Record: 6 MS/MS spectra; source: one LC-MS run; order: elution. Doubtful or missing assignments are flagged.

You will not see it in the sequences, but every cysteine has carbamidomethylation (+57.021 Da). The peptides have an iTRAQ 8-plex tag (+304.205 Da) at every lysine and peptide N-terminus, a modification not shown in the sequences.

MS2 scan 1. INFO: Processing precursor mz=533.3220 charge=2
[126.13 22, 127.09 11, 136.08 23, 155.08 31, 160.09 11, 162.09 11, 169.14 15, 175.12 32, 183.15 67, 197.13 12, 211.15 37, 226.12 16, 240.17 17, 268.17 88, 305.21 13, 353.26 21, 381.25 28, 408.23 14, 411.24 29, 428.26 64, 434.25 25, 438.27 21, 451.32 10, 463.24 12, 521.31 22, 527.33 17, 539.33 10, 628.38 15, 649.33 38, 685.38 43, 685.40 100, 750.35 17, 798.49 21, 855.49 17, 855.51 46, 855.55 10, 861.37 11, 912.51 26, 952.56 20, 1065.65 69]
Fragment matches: -
Candidate sequences: no reliable match
Observed mass: 1064.629 Da

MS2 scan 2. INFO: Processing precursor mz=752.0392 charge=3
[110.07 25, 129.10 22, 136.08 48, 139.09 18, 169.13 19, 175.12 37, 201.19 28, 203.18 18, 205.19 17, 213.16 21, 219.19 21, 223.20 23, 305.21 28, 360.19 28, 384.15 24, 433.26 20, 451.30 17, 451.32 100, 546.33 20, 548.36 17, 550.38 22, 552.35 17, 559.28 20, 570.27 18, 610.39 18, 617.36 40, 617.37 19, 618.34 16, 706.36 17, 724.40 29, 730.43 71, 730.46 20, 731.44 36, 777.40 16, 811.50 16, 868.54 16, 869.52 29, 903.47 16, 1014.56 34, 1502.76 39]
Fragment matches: -
Candidate sequences: no peptide assigned
Observed mass: 2253.096 Da

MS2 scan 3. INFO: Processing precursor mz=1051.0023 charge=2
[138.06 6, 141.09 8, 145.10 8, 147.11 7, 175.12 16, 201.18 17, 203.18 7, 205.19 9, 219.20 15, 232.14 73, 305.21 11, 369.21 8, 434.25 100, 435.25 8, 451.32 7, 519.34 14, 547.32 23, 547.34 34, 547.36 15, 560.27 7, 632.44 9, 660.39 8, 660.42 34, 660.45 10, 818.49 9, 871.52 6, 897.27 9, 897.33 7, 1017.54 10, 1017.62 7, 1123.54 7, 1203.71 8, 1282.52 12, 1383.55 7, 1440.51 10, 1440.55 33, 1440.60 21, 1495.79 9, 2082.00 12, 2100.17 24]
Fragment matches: -
Candidate sequences: unassigned
Observed mass: 2099.990 Da

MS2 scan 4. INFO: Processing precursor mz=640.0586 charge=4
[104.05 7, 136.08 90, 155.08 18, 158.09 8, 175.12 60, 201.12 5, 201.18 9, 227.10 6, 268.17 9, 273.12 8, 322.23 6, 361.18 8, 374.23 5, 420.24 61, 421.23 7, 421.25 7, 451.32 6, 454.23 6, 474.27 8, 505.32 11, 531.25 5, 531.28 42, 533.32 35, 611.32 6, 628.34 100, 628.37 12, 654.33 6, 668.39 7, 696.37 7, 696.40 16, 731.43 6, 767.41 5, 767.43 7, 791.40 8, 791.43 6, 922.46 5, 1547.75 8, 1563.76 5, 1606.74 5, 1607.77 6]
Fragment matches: -
Candidate sequences: unidentified
Observed mass: 2556.205 Da

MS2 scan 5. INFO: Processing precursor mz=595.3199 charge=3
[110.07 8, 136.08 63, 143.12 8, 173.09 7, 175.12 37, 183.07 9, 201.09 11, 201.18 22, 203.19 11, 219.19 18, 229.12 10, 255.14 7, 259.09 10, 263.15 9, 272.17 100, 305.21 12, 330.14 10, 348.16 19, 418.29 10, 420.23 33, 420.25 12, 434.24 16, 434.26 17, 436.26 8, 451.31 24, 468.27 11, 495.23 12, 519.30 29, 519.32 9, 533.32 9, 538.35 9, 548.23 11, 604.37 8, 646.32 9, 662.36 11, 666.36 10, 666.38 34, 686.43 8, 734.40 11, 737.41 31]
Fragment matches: [(136.08, "Y immonium"), (175.12, "y1"), (255.14, "y2-NH3"), (272.17, "y2"), (305.21, "cleaved tag"), (420.23, "b1"), (519.30, "b2"), (666.38, "b3"), (737.41, "b4")]
Candidate sequences:
  DVFAVYGIEVDPR | moderate
Observed mass: 1782.938 Da

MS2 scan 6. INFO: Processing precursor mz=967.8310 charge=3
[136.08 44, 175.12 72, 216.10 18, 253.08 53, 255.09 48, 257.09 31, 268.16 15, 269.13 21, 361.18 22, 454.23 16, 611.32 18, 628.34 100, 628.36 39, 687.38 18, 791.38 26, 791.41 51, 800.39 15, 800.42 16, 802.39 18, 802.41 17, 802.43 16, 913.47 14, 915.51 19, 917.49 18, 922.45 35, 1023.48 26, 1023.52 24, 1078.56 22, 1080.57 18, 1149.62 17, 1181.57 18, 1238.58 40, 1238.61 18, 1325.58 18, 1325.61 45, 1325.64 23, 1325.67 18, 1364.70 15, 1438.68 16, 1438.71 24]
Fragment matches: -
Candidate sequences: unassigned
Observed mass: 2900.471 Da

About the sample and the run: This one is from Felis catus. Cats were orally infected with Toxoplasma gondii PRU cysts or given PBS, and six organs were harvested on day 7 post-infection. iTRAQ 8-plex proteomics compared infected and control cats in each organ. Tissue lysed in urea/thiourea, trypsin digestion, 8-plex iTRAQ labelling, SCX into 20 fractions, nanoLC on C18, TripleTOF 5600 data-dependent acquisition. Experimental condition: time: 7 days post-infection. Cleavage enzyme: trypsin. The instrument used was TripleTOF 5600.